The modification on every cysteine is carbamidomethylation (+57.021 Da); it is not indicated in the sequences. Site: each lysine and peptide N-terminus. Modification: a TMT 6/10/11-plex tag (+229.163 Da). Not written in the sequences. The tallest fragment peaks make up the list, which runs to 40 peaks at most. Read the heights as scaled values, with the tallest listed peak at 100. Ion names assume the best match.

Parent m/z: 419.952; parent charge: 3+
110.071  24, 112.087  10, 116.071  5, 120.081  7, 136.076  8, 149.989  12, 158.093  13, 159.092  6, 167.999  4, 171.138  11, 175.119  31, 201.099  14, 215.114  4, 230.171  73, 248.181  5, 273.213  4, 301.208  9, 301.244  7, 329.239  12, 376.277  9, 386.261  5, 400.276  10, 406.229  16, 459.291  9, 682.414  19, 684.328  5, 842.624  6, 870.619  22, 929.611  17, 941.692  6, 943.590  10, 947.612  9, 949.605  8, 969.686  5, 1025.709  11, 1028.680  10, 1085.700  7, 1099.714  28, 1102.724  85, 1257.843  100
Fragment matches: 175.12: y1 +R; 929.61: y7; 329.24: b1 +V; 400.28: b2 +A; 870.62: b4 +IK; 969.69: b5 +V; 158.09: y1-NH3; 215.11: y2-NH3; 301.24: a1; 842.62: a4; 941.69: a5; 1257.84: p; 112.09: Imm-R-NH3; 230.17: tag ion
Leading candidate: VAIKVGGR
Est. probability: 99%
Elemental formula: C51[13C]8H106N14[15N]2O13
Monoisotopic mass: 1256.8334 Da
Bonds covered: 5 of 7
Protein's organism: Homo sapiens
Order taken from the database: I3-K4

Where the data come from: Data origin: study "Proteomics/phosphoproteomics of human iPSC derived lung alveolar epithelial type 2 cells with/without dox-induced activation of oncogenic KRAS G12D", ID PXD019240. This one is from Homo sapiens. Sample conditions: strain: iPSC line with NKX2-1 GFP and SFTPC tdTomato reporters; material: iPSC-derived alveolar epithelial type 2 cells; genotype: doxycycline-inducible KRAS G12D in AAVS1; extract: whole proteome; tmt mix: doxycycline vs vehicle. Protease for the digest: trypsin. These spectra were measured on Q Exactive HF-X. Where isotope peaks gave a fragment's charge, it was converted to its singly charged m/z.